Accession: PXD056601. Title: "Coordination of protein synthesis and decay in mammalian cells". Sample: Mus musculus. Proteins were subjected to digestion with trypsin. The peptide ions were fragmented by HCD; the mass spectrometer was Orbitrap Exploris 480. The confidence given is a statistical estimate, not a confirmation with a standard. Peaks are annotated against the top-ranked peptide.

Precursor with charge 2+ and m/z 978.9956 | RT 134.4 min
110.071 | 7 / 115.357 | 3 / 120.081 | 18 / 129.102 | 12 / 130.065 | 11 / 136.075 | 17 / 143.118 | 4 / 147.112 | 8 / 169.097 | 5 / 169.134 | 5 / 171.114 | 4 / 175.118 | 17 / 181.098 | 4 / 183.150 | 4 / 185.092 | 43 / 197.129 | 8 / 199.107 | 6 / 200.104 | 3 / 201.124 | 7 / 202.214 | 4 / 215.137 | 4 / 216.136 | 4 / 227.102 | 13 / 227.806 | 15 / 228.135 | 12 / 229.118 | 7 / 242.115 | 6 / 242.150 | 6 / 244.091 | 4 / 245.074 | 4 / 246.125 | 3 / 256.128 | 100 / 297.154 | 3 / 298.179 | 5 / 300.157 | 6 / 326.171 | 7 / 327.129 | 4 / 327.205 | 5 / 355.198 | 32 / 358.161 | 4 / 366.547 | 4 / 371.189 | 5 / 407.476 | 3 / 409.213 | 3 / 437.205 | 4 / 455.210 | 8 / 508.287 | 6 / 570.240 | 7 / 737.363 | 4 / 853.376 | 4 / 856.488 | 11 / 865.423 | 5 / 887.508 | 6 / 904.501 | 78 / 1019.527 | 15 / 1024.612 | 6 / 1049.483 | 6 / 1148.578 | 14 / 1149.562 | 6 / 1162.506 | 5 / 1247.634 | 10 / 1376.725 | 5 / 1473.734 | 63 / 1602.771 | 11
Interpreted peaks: [(175.118, "y(1) +R"), (508.287, "y(4) +SFV"), (904.501, "y(7) +PLW"), (1019.527, "y(8) +D"), (1148.578, "y(9) +E"), (1247.634, "y(10) +V"), (1473.734, "y(12) +PE"), (737.363, "y(12)++"), (1602.771, "y(13) +E"), (185.092, "b(2) +[Acetyl]-AA"), (256.128, "b(3) +A"), (355.198, "b(4) +V"), (228.135, "a(3)"), (143.118, "int(AV-CO)"), (171.114, "int(AV)"), (199.107, "int(EP-CO)"), (201.124, "int(VE-CO)"), (227.102, "int(EP)"), (229.118, "int(VE)"), (242.150, "int(AAV)"), (245.074, "int(ED)"), (300.157, "int(AVE)"), (326.171, "int(VEP)"), (358.161, "int(EVE)"), (371.189, "int(AAVE)"), (455.210, "int(VEPE)"), (570.240, "int(PEVED)"), (120.081, "F immonium")]
Leading candidate: [Acetyl]-AAAVEPEVEDPLWSFVR
Chance of being right: 90%
Mods: acetylation on the N-terminus
Theoretical neutral mass: 1955.9629 Da
Share of listed intensity explained: 71%
Organism: Mus musculus
Precursor neutral mass: 1955.977 Da
Order taken from the database: A1-A2, P6-E7, P11-W13, S14-V16